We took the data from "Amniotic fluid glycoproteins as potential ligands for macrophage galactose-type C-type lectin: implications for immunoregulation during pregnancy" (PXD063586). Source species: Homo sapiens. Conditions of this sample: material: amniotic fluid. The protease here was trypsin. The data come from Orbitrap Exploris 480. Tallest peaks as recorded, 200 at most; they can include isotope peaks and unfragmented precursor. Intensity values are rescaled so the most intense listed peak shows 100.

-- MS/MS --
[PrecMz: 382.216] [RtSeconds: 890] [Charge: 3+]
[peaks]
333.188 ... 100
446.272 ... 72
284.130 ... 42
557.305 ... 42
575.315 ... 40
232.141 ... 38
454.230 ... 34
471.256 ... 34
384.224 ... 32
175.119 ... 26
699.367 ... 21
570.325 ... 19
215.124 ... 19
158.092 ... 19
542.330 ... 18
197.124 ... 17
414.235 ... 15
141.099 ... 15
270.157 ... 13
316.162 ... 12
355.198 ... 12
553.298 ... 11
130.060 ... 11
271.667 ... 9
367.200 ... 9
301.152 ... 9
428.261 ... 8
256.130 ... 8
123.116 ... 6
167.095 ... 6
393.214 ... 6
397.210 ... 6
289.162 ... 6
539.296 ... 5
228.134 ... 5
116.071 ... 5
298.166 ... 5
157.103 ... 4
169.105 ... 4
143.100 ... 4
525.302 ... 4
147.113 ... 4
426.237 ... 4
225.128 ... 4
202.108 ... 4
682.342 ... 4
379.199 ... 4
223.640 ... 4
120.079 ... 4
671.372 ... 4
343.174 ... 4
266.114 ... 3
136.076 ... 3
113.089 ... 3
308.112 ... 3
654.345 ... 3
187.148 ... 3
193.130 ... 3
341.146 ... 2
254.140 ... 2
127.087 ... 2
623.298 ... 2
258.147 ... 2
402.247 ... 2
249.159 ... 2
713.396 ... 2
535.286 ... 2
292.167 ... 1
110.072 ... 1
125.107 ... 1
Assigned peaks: 175.119 [y1 +R], 232.141 [y2 +G], 333.188 [y3 +T], 167.095 [y3++], 446.272 [y4 +L], 223.640 [y4++], 575.315 [y5 +E], 301.152 [b2 +(cam)-DK], 414.235 [b3 +I], 471.256 [b4 +G], 570.325 [b5 +V], 699.367 [b6 +E], 158.092 [y1-NH3], 316.162 [y3-NH3], 428.261 [y4-H2O], 215.124 [y4-NH3++], 557.305 [y5-H2O], 713.396 [y7-H2O], 397.210 [b3-NH3], 454.230 [b4-NH3], 553.298 [b5-NH3], 682.342 [b6-NH3], 542.330 [a5], 671.372 [a6]
Possible peptides: {"(cam)-DKIGVELTGR": "low, 50%", "DK(cam)IGVELTGR": "very low, 20%"}